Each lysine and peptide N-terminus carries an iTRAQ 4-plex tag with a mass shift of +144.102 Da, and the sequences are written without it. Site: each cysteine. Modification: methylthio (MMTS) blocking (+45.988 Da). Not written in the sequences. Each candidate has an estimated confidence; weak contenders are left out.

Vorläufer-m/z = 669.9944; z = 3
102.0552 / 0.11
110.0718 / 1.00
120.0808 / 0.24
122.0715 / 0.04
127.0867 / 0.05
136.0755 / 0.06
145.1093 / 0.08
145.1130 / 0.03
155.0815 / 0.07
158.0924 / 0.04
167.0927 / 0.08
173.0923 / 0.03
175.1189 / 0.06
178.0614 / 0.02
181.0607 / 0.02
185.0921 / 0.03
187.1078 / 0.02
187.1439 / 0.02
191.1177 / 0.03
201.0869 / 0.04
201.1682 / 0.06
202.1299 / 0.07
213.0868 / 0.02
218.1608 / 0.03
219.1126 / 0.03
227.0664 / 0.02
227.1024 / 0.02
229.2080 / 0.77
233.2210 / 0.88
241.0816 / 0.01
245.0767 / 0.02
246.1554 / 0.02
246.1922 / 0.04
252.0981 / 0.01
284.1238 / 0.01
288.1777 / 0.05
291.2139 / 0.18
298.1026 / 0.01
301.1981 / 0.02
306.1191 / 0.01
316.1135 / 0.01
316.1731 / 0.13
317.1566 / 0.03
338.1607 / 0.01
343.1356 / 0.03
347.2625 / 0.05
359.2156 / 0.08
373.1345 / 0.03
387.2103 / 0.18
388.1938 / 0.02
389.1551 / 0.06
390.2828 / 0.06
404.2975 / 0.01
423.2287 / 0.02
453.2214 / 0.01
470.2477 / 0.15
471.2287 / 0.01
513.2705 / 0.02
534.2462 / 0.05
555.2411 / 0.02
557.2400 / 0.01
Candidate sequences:
* GNAM(+15.99)VEEGHFAAEDVK (0.90)
Chemical formula: C80[13C]6H134N22[15N]2O29S; Mass error: +0.1 ppm; Taxon: Mus musculus; Observed mass: 2006.961 Da; Residues whose order the peaks leave open: V5-D14
Fragment matches:
| m/z | ion |
|---|---|
| 102.0552 | imm. E |
| 110.0718 | imm. H |
| 120.0808 | imm. F |
| 145.1093 | tag ion |
| 202.1299 | b1 |
| 288.1777 | a2 |
| 291.2139 | y1 |
| 298.1026 | internal EEG-H2O |
| 316.1135 | internal EEG |
| 316.1731 | b2 |
| 359.2156 | a3 |
| 387.2103 | b3 |
| 390.2828 | y2 |
| 470.2477 | b4-CH4SO |
| 534.2462 | b4 |

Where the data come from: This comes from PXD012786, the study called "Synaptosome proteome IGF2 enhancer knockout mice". Sample organism: Mus musculus. Striatal synaptosomes isolated by sucrose gradient, run briefly into SDS-PAGE, in-gel trypsin digestion, iTRAQ 4-plex labelling, high-pH reverse-phase fractionation (8 fractions), nano-LC-MS/MS on Q Exactive HF-X, data-dependent acquisition. Recorded for this sample: strain: 129S1 background; material: striatal synaptosomes; itraq channels: wild type and Igf2 enhancer knockout striatum pools. Protein cleavage by trypsin.